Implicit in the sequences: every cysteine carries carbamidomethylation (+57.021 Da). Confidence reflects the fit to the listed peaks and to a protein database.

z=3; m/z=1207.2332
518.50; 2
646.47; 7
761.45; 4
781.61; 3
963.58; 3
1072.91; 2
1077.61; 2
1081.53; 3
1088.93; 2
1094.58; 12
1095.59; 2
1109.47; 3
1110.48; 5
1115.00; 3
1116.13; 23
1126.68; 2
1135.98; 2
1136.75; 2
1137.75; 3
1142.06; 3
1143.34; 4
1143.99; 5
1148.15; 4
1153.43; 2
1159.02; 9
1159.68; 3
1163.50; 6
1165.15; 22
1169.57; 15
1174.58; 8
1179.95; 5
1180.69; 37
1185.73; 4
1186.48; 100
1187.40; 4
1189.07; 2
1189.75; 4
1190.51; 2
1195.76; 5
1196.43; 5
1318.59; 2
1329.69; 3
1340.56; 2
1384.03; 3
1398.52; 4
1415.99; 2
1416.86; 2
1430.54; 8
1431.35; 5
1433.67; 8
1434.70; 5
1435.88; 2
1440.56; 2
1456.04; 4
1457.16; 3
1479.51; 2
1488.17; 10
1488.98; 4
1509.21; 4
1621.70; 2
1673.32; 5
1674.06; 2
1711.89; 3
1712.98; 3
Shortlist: {"DVM(ox)QNHLLQM(ox)LCLVAMEKPASTNSDDVRDEK": 0.50, "DVM(ox)QNHLLQMLCLVAM(ox)EKPASTNSDDVRDEK": 0.40}
The peaks do not settle the modification site.
From protein: Glucose-6-phosphate 1-dehydrogenase (G6PD, P11413)
Residues: 258-288
Species: Homo sapiens
Neutral mass: 3618.678 Da
Peak assignments (first sequence): 646.47 = y5; 761.45 = y6; 781.61 = y14²⁺; 963.58 = y8; 1159.02 = b30³⁺; 1180.69 = y21-H2O²⁺; 1189.75 = y21²⁺; 1384.03 = y24²⁺; 1430.54 = b25²⁺; 1433.67 = y13; 1434.70 = y13 M+1; 1488.17 = b26²⁺

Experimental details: The sample comes from Homo sapiens. Protein digestion was performed with trypsin. Note that the data were acquired on LTQ Orbitrap with CID fragmentation. The fragment scans are low resolution (about ±0.5 m/z).